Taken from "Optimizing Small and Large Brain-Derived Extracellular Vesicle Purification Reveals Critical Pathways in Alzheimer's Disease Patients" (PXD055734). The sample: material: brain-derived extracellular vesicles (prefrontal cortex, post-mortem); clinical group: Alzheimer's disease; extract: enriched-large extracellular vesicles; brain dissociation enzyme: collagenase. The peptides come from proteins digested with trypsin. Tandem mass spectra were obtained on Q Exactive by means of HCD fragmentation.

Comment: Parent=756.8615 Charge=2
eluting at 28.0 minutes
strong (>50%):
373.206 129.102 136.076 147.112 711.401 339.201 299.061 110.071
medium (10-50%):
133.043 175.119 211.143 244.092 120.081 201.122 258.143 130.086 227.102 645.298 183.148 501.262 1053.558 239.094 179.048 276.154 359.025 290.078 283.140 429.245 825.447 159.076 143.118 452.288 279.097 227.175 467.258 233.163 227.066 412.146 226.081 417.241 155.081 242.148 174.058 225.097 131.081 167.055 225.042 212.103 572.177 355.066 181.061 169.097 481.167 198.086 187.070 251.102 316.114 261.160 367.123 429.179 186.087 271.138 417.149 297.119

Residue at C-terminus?
That is lysine (K).

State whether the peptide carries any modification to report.
Reportable modification: yes; carbamidomethylation on C5.

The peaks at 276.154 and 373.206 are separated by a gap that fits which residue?
With a residue mass of 97.053, proline (P) matches the gap of 97.052.

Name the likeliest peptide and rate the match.
QDANC(cam)VNPLGAPEK
Confidence: 99%

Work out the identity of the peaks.
373.21 y3, 129.10 y1-H2O, 147.11 y1, 711.40 y7, 339.20 int PLGA, 133.04 C(cam) immonium, 244.09 b2, 258.14 y2-H2O, 130.09 y1-NH3, 501.26 y5, 276.15 y2, 825.45 y8, 227.07 b2-NH3, 412.15 b4-NH3, 226.08 b2-H2O, 242.15 int LGA, 572.18 b5-NH3, 297.12 b3-H2O

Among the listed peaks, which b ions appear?
b2.